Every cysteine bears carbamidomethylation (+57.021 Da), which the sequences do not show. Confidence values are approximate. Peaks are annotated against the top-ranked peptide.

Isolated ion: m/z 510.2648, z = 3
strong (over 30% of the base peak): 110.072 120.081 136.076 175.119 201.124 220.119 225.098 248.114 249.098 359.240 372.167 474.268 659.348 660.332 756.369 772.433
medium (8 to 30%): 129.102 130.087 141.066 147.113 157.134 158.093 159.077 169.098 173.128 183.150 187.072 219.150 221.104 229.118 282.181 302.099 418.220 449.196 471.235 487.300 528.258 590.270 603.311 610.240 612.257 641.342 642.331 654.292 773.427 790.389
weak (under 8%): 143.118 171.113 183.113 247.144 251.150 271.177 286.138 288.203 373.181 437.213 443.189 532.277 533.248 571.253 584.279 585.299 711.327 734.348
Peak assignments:
ion	m/z
y(1)	175.119
y(2)	288.203
y(3)	359.240
y(4)	474.268
y(5)	603.311
y(6)	660.332
b(2)	225.098
b(3)	372.167
b(4)	471.235
b(5)	528.258
b(6)	641.342
b(7)	756.369
y(1)-NH3	158.093
y(2)-NH3	271.177
y(5)-H2O	585.299
int GL-CO	143.118
int GE-CO	159.077
int GL	171.113
int GE	187.072
int LD-CO	201.124
int FV-CO	219.150
int LD	229.118
int FV	247.144
int GLD	286.138
int GED	302.099
Imm-H	110.072
Imm-F	120.081
Sequence: SHFVGLDIGEDAIR
Confidence: confident, 99%
Modifications: none | Formula: C67H105N19O22 | Bond coverage: 12 of 13 | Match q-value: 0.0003 | Protein: Methyltransferase domain-containing protein (rips-1, O01593) | Species: Caenorhabditis elegans | Stretches of unproven order: S1-H2

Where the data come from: The study covers Caenorhabditis elegans and Homo sapiens. The enzyme used for digestion was trypsin. The mass spectrometer used was Q Exactive HF, with HCD as the fragmentation method.